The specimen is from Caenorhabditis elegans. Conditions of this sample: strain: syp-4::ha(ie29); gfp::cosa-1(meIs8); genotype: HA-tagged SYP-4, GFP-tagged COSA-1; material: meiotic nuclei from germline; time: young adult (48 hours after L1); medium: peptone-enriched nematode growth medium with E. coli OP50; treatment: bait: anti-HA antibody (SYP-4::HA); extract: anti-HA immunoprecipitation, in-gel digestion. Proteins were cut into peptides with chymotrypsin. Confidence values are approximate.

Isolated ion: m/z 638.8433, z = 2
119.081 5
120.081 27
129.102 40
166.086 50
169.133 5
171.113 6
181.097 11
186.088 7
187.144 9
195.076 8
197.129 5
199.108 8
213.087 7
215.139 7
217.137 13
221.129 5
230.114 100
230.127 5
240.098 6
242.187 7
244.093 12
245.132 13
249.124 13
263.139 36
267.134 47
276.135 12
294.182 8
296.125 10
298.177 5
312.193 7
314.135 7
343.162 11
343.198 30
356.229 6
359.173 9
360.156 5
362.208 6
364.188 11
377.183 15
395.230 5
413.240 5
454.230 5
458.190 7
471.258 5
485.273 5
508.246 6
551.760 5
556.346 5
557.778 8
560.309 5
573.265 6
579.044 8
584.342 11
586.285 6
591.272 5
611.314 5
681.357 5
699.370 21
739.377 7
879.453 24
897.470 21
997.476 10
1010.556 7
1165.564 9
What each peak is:
120.081: imm F
166.086: y1
242.187: b2
249.124: y2-H2O
267.134: y2
294.182: int. PTL-H2O
296.125: int. DPT-H2O
312.193: int. PTL
314.135: int. DPT
343.162: int. NEV
356.229: b3
362.208: y3-H2O
413.240: int. PTLT
458.190: int. NEVD
471.258: int. KNEV
485.273: b4
556.346: a5
560.309: y5-H2O
584.342: b5
681.357: b6-H2O
699.370: b6
879.453: b8-H2O
897.470: b8
1010.556: b9
ID: IKNEVDPTLTF
Estimated confidence: high
Molecular formula: C58H93N13O19; Monoisotopic mass: 1275.6711 Da; Precursor mass error: +0.8 ppm; Bonds covered: 8 of 10; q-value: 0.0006; Protein match: Succinate dehydrogenase [ubiquinone] iron-sulfur subunit, mitochondrial (sdhb-1, Q09545); Stretches of unproven order: I1-K2, P7-T8